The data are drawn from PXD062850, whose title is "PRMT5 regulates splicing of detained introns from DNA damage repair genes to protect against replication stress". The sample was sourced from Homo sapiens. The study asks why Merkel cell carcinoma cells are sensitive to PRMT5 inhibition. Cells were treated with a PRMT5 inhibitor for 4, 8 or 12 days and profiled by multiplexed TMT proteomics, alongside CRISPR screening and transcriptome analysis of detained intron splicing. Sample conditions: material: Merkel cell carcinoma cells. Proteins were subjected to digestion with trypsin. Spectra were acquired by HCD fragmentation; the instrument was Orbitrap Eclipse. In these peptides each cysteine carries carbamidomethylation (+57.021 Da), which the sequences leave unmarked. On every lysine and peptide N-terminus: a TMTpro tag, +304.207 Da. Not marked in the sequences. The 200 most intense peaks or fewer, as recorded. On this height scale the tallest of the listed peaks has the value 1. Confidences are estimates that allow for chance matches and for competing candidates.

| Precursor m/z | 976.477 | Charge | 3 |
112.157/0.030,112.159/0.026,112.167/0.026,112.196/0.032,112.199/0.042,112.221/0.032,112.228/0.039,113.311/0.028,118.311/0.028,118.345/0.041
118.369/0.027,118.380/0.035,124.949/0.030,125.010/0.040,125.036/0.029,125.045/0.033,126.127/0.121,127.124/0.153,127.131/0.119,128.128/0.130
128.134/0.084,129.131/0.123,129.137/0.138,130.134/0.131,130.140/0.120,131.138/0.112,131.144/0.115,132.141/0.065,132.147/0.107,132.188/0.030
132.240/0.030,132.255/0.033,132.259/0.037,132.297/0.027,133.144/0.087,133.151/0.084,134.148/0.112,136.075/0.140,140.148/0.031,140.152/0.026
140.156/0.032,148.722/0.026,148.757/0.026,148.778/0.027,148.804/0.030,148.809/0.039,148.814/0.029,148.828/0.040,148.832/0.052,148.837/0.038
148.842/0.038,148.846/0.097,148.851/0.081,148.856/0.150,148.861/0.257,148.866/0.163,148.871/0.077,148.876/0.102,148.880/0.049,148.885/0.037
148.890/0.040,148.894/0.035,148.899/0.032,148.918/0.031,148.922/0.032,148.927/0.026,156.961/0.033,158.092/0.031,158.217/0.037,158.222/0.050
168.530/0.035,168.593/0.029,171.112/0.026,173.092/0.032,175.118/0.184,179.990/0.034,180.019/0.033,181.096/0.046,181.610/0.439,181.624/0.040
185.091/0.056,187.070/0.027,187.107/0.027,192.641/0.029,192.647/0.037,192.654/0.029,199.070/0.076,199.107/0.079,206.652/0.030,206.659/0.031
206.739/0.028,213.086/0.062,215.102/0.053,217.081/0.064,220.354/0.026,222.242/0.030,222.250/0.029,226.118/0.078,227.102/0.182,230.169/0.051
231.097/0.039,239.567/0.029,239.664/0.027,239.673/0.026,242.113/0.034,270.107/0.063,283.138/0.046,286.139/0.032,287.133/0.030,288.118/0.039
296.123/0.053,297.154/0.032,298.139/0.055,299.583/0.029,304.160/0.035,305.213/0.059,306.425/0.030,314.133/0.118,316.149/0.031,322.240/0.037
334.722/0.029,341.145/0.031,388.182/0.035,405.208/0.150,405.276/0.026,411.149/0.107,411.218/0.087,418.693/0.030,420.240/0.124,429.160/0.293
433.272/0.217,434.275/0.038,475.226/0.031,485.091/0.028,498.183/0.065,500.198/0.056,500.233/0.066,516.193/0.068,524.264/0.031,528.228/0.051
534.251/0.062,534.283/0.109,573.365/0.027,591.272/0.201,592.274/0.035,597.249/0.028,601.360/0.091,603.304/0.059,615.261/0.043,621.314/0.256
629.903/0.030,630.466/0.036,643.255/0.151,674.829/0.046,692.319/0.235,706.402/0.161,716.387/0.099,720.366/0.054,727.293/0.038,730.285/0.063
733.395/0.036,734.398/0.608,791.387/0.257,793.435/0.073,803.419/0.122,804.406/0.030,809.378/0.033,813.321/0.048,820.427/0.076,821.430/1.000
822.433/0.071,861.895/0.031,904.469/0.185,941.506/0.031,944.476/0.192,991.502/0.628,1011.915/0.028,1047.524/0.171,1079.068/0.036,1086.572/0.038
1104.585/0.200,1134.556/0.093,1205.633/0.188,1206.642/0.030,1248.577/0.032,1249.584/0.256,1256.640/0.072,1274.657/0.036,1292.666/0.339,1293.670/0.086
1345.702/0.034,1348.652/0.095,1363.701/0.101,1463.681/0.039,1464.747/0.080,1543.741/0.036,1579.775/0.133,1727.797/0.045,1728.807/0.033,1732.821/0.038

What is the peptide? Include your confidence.
#1 DNSISPESDVDTASTISLVTGETER: 0.99

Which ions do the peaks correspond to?
175.118 y1, 304.160 y2, 405.208 y3, 534.251 y4, 591.272 y5, 692.319 y6, 791.387 y7, 904.469 y8, 991.502 y9, 1104.585 y10, 1205.633 y11, 1292.666 y12, 1363.701 y13, 1464.747 y14, 1579.775 y15, 420.240 b1, 534.283 b2, 621.314 b3, 734.398 b4, 821.430 b5, 1047.524 b7, 1134.556 b8, 1249.584 b9, 1348.652 b10, 1463.681 b11, 158.092 y1-NH3, 287.133 y2-NH3, 388.182 y3-NH3, 1086.572 y10-H2O, 1274.657 y12-H2O, 1345.702 y13-H2O, 603.304 b3-H2O, 716.387 b4-H2O, 803.419 b5-H2O, 804.406 b5-NH3, 706.402 a4, 793.435 a5, 173.092 TA internal, 185.091 SP internal, 187.070 GE internal, 187.107 DV-CO internal, 199.070 ES-H2O internal, 199.107 PE-CO internal, 213.086 ET-H2O internal, 215.102 DV internal, 217.081 ES internal, 227.102 PE internal, 231.097 ET internal, 270.107 DTA-H2O internal, 288.118 DTA internal, 296.123 SPE-H2O internal, 298.139 VDT-H2O internal, 314.133 SPE internal, 316.149 VDT internal, 429.160 PESD internal, 528.228 PESDV internal, 643.255 PESDVD internal, 305.213 cleaved tag, 126.127 tag reporter, 127.124 tag reporter, 127.131 tag reporter, 128.128 tag reporter, 128.134 tag reporter, 129.131 tag reporter, 129.137 tag reporter, 130.134 tag reporter, 130.140 tag reporter, 131.138 tag reporter, 131.144 tag reporter, 132.141 tag reporter, 132.147 tag reporter, 133.144 tag reporter, 133.151 tag reporter, 134.148 tag reporter, 592.274 y5 13C, 822.433 b5 13C, 1206.642 y11 13C, 1293.670 y12 13C